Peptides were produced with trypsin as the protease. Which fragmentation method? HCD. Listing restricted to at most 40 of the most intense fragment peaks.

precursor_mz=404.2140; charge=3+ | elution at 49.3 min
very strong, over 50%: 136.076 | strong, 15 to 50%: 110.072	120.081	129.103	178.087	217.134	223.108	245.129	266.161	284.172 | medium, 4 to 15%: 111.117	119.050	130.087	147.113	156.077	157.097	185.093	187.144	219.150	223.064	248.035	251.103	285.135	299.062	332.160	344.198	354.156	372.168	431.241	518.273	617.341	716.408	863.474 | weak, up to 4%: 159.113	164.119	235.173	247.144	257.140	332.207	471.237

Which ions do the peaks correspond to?
Y immonium = 136.076 | H immonium = 110.072 | int PF-CO = 217.134 | F immonium = 120.081 | int PF = 245.129 | a2+ = 223.108 | y2+ = 284.172 | y2-H2O+ = 266.161 | y1-H2O+ = 129.103 | y4+ = 518.273 | int SFH-H2O = 354.156 | int SFH = 372.168 | int SP-CO = 157.097 | int FH = 285.135 | int FV-CO = 219.150 | y5+ = 617.341 | y7+ = 863.474 | y1+ = 147.113 | y1-NH3+ = 130.087 | int SPF = 332.160 | b2+ = 251.103 | int SP = 185.093 | y6+ = 716.408 | int PFV = 344.198 | y3+ = 431.241 | int FV = 247.144 | int FH-CO = 257.140 | int VSFH = 471.237

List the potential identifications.
1) YSPFVVSFHK (0.99)

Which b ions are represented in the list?
b2.

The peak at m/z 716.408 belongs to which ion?
mz=716.408; ion=y6+; description=the last 6 residues (VVSFHK), charge 1+

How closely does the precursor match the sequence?
The m/z should be 404.2134 in theory, so the error is +1.6 ppm.

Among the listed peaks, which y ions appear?
y1, y2, y3, y4, y5, y6 and y7.